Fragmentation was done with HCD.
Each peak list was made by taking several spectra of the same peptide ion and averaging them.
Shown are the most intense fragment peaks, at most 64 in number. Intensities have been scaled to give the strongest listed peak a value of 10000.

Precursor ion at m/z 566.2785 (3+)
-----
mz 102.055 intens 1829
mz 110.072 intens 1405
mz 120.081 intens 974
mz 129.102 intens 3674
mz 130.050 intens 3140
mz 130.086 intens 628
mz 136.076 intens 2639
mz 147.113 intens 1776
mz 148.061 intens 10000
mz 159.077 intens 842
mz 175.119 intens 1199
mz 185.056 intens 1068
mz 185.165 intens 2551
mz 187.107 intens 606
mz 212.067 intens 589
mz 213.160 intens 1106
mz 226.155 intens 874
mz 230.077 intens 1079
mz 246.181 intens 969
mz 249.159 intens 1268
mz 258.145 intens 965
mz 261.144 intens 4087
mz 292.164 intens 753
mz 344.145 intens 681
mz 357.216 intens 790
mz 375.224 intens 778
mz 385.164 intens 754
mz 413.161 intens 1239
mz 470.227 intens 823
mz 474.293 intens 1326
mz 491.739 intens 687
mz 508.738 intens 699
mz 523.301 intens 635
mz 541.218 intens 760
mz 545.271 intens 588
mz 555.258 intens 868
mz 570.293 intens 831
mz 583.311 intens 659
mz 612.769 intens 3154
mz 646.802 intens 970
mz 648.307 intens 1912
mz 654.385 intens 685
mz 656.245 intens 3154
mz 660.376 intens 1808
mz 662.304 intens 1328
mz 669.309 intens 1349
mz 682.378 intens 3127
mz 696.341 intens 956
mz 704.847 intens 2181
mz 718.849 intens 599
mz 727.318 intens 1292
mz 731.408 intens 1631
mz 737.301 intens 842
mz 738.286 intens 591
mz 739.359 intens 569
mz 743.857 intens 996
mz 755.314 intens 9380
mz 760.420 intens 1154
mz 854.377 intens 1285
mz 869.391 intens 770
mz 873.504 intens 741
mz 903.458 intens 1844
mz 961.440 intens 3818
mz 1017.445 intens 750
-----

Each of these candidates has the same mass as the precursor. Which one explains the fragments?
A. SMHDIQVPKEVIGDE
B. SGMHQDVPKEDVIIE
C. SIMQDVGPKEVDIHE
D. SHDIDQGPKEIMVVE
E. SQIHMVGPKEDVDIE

Which one? B, SGMHQDVPKEDVIIE. b and y ions matched: 1 for A, 10 for B, 1 for C, 1 for D and 4 for E.

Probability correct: 99%
Fragment ions: 148.06 (y1+) | 755.31 (b7+) | 261.14 (y2+) | 612.77 (b11++) | 656.25 (b6+) | 130.05 (y1-H2O+) | 682.38 (PKEDVI internal) | 185.17 (VI-CO internal) | 102.06 (Imm-E) | 110.07 (Imm-H) | 662.30 (b12++) | 727.32 (a7+) | 413.16 (b4+) | 213.16 (VI internal) | 258.15 (KE internal) | 226.16 (PK internal) | 555.26 (b10++) | 737.30 (b7-H2O+) | 470.23 (PKED internal) | 541.22 (b5+) | 385.16 (a4+) | 344.15 (EDV internal) | 718.85 (b13++) | 738.29 (b7-NH3+)